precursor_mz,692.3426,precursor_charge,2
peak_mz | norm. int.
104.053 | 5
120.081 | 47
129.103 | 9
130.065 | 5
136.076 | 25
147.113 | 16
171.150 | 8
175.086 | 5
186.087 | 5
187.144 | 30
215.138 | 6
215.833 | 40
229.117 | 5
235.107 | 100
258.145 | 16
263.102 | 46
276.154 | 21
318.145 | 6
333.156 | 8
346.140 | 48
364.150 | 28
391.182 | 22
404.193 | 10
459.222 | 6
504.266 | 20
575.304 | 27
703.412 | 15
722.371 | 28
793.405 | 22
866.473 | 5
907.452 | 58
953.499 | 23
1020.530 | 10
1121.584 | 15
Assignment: DFTINAFALDEK (confidence 99%)
Mods: none | Chemical formula: C63H94N14O21 | Calculated mass: 1382.6718 Da | Error: -0.8 ppm | Matched intensity: 81% | Bonds covered: 10 of 11 | Protein: CCA-adding enzyme (cca, Q8DUL8) | Position in protein: 117-128 | Species: Streptococcus mutans | Observed mass: 1382.671 Da | Order not shown by the fragments: D1-F2
Annotation: Imm-F (120.08); y1-H2O (129.10); y1 (147.11); int NA (186.09); int TI-CO (187.14); int TI (215.14); int LD (229.12); a2 (235.11); y2-H2O (258.15); b2 (263.10); y2 (276.15); int NAF (333.16); b3-H2O (346.14); b3 (364.15); y3 (391.18); int NAFA (404.19); b4-H2O (459.22); y4 (504.27); y5 (575.30); y6 (722.37); y7 (793.41); y8 (907.45); y9 (1020.53); y10 (1121.58)

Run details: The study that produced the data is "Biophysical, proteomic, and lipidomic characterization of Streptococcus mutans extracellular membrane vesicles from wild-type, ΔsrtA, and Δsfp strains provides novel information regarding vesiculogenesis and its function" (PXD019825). Species sampled: Streptococcus mutans serotype C. Recorded for this sample: material: cytoplasmic membrane; medium: Terleckyj defined medium; genotype: sfp deletion. Cleavage enzyme: trypsin. The spectra were recorded on Q Exactive HF.